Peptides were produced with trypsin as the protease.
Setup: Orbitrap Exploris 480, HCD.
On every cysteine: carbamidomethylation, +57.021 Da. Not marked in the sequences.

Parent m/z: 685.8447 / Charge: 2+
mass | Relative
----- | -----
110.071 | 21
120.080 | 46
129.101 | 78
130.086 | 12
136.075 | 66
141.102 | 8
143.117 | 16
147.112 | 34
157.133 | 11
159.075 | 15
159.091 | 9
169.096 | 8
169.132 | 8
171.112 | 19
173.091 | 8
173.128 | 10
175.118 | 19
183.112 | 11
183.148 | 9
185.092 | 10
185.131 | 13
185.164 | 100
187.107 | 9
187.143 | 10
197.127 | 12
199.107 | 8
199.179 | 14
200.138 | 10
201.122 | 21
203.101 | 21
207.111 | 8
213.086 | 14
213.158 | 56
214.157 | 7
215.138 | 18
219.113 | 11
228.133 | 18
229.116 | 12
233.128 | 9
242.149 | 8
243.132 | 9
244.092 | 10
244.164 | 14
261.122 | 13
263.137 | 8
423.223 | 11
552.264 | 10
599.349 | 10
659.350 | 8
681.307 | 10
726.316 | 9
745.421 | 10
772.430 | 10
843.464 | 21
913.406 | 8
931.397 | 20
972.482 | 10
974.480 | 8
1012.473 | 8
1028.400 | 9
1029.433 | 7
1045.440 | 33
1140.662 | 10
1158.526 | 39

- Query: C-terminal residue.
  Lysine, symbol K.

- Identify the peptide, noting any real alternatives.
  VIINSYEEFEK (prob. 99%)

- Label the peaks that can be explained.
  120.080 = imm(F), 129.101 = y1-H2O+, 130.086 = y1-NH3+, 136.075 = imm(Y), 147.112 = y1+, 185.164 = a2+, 200.138 = int IN-CO, 213.158 = b2+, 228.133 = int IN, 423.223 = y3+, 552.264 = y4+, 681.307 = y5+, 931.397 = y7+, 1045.440 = y8+, 1158.526 = y9+

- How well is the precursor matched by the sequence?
  The calculated m/z equals 685.8456; accordingly, the error equals -1.2 ppm.

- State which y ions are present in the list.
  y1, y3, y4, y5, y7, y8 and y9.